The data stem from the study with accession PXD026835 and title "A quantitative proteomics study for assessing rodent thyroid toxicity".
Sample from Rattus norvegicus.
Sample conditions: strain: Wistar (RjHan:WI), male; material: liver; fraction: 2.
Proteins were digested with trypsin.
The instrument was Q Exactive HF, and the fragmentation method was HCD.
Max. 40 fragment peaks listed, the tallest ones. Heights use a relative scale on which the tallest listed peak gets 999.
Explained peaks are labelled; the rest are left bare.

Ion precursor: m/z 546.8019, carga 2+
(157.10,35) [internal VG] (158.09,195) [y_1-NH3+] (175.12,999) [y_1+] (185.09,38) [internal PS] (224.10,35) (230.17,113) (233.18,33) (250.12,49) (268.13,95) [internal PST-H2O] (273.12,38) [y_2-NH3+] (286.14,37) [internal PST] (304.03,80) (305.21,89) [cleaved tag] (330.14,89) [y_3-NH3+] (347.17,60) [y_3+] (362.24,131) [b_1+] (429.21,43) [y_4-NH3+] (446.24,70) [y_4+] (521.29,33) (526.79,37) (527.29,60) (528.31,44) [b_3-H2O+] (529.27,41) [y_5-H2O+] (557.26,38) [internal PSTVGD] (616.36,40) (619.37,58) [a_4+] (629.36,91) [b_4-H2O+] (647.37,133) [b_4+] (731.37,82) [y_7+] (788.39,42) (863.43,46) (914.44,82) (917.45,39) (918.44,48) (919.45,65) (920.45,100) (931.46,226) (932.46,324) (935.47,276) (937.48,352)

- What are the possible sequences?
  [TMTpro]-GPSTVGDR, 95%

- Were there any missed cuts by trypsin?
  Zero missed sites.